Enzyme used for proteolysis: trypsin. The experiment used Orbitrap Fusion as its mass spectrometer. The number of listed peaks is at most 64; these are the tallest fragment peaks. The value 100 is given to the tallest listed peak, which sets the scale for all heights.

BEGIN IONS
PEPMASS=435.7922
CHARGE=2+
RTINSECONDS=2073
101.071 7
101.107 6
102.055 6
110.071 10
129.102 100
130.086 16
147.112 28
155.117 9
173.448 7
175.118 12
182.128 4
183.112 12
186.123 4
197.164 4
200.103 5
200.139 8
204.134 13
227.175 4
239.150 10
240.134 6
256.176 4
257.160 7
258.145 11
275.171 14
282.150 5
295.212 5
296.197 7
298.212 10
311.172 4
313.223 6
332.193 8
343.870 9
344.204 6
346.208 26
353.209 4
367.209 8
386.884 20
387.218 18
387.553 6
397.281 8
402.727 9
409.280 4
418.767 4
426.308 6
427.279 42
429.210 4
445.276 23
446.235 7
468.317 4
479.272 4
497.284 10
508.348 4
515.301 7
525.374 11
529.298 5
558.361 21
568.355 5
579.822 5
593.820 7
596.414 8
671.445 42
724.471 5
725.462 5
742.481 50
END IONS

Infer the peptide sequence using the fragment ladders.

The precursor ion at m/z 435.7922 carries charge 2+, so its neutral mass is 869.570 Da.

The y series goes from the C-terminus, and its starting value is water plus a proton (19.018):
y1 147.112: +128.094 = K
y2 275.171: +128.059 = Q
y3 346.208: +71.037 = A
y4 445.276: +99.068 = V
y5 558.361: +113.085 = L/I
y6 671.445: +113.084 = L/I
y7 742.481: +71.036 = A
Going from the last y ion to the whole peptide (MH+): 128.10 = K

b ions read from the N-terminal end; the starting point is a proton (1.007):
b2 200.139: +199.132 = maybe A + K; order not shown
b3 313.223: +113.084 = L/I
b4 426.308: +113.085 = L/I
b5 525.374: +99.066 = V
b6 596.414: +71.040 = A
b7 724.471: +128.057 = Q
Beyond the last b ion, up to the whole peptide (MH+, less water): 128.10 = K

Sequence matched: KALLVAQK (theoretical mass 869.570 Da). The mass differences alone cannot distinguish L from I.

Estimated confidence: 99%
Assigned peaks: 147.112 -> y1, 275.171 -> y2, 346.208 -> y3, 445.276 -> y4, 558.361 -> y5, 671.445 -> y6, 742.481 -> y7, 200.139 -> b2, 313.223 -> b3, 426.308 -> b4, 525.374 -> b5, 596.414 -> b6, 724.471 -> b7, 129.102 -> y1-18, 130.086 -> y1-17, 257.160 -> y2-18, 258.145 -> y2-17, 725.462 -> y7-17, 182.128 -> b2-18, 183.112 -> b2-17, 295.212 -> b3-18, 296.197 -> b3-17, 409.280 -> b4-17, 508.348 -> b5-17, 101.107 -> a1, 427.279 -> prec-17^2+, 200.103 -> internal-AQ, 227.175 -> internal-LL, 298.212 -> internal-ALL, 397.281 -> internal-ALLV, 101.071 -> Q immonium